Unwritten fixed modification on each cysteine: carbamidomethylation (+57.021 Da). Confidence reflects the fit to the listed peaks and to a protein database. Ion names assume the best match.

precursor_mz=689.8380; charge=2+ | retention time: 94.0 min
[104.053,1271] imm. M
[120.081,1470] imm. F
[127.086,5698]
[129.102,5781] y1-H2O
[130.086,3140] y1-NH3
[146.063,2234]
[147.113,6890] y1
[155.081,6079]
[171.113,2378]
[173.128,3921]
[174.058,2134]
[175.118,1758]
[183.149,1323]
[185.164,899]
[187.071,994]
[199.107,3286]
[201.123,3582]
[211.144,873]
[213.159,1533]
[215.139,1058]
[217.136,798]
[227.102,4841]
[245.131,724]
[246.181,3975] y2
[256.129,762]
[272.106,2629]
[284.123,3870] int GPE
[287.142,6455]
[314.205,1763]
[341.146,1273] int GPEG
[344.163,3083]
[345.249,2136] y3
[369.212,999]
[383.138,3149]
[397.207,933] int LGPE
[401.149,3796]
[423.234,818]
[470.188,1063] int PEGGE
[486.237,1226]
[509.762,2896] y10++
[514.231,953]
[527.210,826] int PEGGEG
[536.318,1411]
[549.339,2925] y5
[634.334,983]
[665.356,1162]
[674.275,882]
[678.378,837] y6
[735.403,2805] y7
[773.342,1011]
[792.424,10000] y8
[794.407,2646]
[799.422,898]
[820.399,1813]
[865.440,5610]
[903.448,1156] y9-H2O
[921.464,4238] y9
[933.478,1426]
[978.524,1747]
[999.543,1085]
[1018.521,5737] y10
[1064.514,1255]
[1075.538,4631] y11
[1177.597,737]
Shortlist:
1) [Carbamyl]-M[Oxidation]LGPEGGEGFVVK - secure, 99%
Modified residues: carbamylation on the N-terminus and oxidation on M1 | Formula: C60H95N15O20S | Monoisotopic mass: 1377.6599 Da | Cleavages seen: 10 of 12 | Protein match: Heterogeneous nuclear ribonucleoprotein F (HNRNPF, P52597) | Residues: 2-14 | Organism: Homo sapiens | Observed mass: 1377.661 Da

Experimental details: The sample originates from Homo sapiens. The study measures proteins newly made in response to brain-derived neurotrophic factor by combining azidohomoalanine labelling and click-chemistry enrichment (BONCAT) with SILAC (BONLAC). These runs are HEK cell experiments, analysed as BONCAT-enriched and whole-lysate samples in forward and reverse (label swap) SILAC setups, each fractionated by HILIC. Sample details: material: cultured cells; fraction: HILIC fraction 8. Proteins were digested with trypsin. Which fragmentation method? HCD.